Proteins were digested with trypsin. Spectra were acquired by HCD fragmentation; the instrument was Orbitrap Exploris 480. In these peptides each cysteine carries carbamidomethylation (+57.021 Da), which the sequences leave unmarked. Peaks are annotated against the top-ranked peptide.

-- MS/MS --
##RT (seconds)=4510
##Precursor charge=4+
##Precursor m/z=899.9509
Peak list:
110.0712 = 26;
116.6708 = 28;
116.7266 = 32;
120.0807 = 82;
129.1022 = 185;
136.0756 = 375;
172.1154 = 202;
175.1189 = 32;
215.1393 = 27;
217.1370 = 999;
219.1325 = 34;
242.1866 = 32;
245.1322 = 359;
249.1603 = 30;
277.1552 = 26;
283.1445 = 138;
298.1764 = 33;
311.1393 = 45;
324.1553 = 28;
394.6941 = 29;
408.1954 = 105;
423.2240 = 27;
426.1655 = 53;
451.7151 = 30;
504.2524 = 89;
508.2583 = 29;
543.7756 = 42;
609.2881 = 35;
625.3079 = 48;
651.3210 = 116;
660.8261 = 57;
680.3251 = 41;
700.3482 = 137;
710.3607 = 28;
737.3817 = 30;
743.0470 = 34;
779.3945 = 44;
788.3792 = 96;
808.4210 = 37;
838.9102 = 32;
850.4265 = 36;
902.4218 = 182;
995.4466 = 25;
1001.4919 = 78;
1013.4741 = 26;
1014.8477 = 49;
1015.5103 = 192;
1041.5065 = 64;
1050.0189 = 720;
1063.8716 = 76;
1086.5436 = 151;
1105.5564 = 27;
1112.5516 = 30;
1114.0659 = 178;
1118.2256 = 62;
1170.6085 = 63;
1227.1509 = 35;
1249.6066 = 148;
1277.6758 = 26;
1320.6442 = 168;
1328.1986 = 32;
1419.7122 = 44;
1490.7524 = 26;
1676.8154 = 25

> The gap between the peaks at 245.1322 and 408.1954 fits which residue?
They sit 163.0632 apart, and that matches tyrosine (Y) (residue mass 163.0633).

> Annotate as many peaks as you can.
y1 +R at 175.1189, y5 at 504.2524, y6 +F at 651.3210, y7 +H at 788.3792, y7 2+ at 394.6941, y8 +N at 902.4218, y8 2+ at 451.7151, y9 +I at 1015.5103, y9 2+ at 508.2583, y10 +A at 1086.5436, y10 2+ at 543.7756, y11 +Y at 1249.6066, y11 2+ at 625.3079, y12 +A at 1320.6442, y12 2+ at 660.8261, y13 +V at 1419.7122, y13 2+ at 710.3607, y14 +A at 1490.7524, y16 +GE at 1676.8154, y16 2+ at 838.9102, y19 2+ +PEV at 1001.4919, y20 2+ +P at 1050.0189, y20 3+ at 700.3482, y21 2+ +K at 1114.0659, y21 3+ at 743.0470, y22 2+ +I at 1170.6085, y23 2+ +L at 1227.1509, y24 2+ +T at 1277.6758, y25 2+ +T at 1328.1986, y29 3+ at 1014.8477, y30 3+ +F at 1063.8716, y31 3+ +Y at 1118.2256, b2 +MI at 245.1322, b3 +Y at 408.1954, b31 3+ at 1112.5516, y20-NH3 2+ at 1041.5065, y21-NH3 2+ at 1105.5564, a2 at 217.1370, int(TL) at 215.1393, int(IK) at 242.1866, int(IY-CO) at 249.1603, int(IY) at 277.1552, int(YF-CO) at 283.1445, int(YF) at 311.1393, int(PPE) at 324.1553, int(PPEV) at 423.2240, int(YFD) at 426.1655, int(PPEVGE) at 609.2881, H immonium at 110.0712, F immonium at 120.0807, Y immonium at 136.0756

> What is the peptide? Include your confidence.
MIYFDNSATTLIKPPEVGEAVAYAINHFGNASR, probability 99%

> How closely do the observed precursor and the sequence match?
Theory gives m/z 899.9515; the error is then -0.7 ppm.

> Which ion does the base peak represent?
m/z 217.1370 = a2; the first 2 residues (MI), charge 1+, minus CO.

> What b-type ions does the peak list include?
b2, b3 and b31.